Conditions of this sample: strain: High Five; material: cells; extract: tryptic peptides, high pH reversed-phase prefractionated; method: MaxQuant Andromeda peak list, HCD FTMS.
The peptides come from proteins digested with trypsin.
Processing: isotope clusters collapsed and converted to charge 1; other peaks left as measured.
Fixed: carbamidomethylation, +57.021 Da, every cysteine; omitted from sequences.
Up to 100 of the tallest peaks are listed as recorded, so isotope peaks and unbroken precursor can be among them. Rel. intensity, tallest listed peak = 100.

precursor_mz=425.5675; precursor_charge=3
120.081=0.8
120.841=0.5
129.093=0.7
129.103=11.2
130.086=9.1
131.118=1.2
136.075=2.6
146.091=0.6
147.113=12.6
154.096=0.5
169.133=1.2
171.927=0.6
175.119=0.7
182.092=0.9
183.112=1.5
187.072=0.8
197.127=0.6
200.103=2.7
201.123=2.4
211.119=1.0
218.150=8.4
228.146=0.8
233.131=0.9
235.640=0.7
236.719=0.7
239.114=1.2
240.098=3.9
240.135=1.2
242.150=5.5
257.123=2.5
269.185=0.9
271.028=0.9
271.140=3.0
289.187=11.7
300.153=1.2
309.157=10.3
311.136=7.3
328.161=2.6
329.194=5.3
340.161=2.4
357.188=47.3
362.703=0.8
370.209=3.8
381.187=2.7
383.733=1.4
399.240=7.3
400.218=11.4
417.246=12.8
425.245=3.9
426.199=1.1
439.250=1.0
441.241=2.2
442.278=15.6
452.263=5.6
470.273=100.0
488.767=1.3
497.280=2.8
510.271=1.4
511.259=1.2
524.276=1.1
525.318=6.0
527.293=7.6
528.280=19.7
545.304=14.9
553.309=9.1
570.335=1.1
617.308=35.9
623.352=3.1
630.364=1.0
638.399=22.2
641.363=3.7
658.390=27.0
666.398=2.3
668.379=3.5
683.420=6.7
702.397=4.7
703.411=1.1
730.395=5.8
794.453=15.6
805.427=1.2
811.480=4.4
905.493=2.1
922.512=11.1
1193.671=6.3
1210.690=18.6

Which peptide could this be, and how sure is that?
RAELM[+15.9949]LQQAAK
Certainty: 0.99

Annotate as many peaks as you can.
147.113 is y1; 218.150 is y2; 289.187 is y3; 417.246 is y4; 545.304 is y5; 658.390 is y6; 805.427 is y7; 524.276 is y9^2+; 228.146 is b2; 357.188 is b3; 470.273 is b4; 235.640 is b4^2+; 617.308 is b5; 309.157 is b5^2+; 730.395 is b6; 129.103 is y1-18; 130.086 is y1-17; 201.123 is y2-17; 400.218 is y4-17; 528.280 is y5-17; 641.363 is y6-17; 211.119 is b2-17; 340.161 is b3-17; 452.263 is b4-18; 553.309 is b5-64; 300.153 is b5-18^2+; 666.398 is b6-64; 794.453 is b7-64; 922.512 is b8-64; 329.194 is a3; 442.278 is a4; 702.397 is a6; 200.103 is internal QA; 242.150 is internal LQ; 257.123 is internal QQ; 271.140 is internal QAA; 328.161 is internal QQA; 370.209 is internal LQQ

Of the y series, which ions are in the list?
y1, y2, y3, y4, y5, y6, y7 and y9.

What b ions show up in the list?
b2, b3, b4, b5 and b6.

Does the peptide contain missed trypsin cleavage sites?
1, C-terminal to R1.

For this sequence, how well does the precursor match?
-0.5 ppm, based on a calculated m/z of 425.5677.